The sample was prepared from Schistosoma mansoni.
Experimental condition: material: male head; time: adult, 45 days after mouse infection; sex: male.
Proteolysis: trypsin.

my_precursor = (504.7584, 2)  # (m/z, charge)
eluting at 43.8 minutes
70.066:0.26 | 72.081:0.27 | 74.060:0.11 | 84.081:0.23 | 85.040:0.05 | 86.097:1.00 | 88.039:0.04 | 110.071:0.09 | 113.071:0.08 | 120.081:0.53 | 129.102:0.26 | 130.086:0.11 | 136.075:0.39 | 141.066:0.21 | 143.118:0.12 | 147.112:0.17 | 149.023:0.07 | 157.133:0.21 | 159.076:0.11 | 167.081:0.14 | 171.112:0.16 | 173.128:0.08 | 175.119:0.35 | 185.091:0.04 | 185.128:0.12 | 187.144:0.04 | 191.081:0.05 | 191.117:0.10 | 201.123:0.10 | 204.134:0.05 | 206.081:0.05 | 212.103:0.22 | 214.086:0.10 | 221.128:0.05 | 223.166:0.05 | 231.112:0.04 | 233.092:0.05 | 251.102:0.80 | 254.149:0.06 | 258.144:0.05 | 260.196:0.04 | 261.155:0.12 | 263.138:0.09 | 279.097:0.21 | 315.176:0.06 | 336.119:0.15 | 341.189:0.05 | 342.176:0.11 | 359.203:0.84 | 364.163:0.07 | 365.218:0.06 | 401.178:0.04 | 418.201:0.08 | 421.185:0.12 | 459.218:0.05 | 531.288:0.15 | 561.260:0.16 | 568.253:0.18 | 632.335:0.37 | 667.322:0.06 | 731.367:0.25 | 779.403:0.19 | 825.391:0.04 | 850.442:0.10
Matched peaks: 86.097 is L/I immonium, 120.081 is F immonium, 632.335 is y5, 175.119 is y1, 212.103 is b3-18, 141.066 is b2-18, 779.403 is y6, 531.288 is y4, 74.060 is T immonium, 159.076 is b2, 850.442 is y7, 418.201 is y3, 401.178 is y3-17
Proposed peptide: GTAFTLNER [99%]
Mods: none | Molecular formula: C43H69N13O15 | Precursor mass error: -1.3 ppm | Bond coverage: 6 of 8 | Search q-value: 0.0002 | Stretches of unproven order: G1-T2, N7-E8
Probable second peptide in the scan: DYGISDPSR (2+), giving 279.097 is b2, 336.119 is b3, 359.203 is y3, 561.260 is y5, 731.367 is y7